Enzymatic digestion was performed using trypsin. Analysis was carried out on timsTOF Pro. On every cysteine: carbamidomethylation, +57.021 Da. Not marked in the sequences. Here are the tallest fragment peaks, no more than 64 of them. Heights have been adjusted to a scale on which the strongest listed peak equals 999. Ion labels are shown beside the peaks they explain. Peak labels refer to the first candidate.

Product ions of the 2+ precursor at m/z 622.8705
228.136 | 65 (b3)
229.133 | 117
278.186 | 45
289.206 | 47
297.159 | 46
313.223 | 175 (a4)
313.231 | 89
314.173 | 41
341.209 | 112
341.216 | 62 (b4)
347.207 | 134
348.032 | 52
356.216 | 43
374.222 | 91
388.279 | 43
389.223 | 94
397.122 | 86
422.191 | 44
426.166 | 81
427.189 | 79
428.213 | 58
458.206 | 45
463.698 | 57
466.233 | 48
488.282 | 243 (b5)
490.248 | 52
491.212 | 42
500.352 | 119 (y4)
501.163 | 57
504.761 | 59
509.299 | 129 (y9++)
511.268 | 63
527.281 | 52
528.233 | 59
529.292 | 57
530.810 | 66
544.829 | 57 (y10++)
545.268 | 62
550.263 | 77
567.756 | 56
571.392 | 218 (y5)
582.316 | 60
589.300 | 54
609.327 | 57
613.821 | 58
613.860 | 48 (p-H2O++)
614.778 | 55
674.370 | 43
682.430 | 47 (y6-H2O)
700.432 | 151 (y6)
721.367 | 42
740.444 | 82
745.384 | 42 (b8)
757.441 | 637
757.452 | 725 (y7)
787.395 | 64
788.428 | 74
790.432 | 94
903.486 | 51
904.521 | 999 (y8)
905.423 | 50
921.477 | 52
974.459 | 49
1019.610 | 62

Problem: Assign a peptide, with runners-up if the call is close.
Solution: VGALFGEALVLR, 0.99

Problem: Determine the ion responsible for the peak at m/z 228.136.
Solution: m/z 228.136 is due to b3, that is, the first 3 residues (VGA), charge 1+.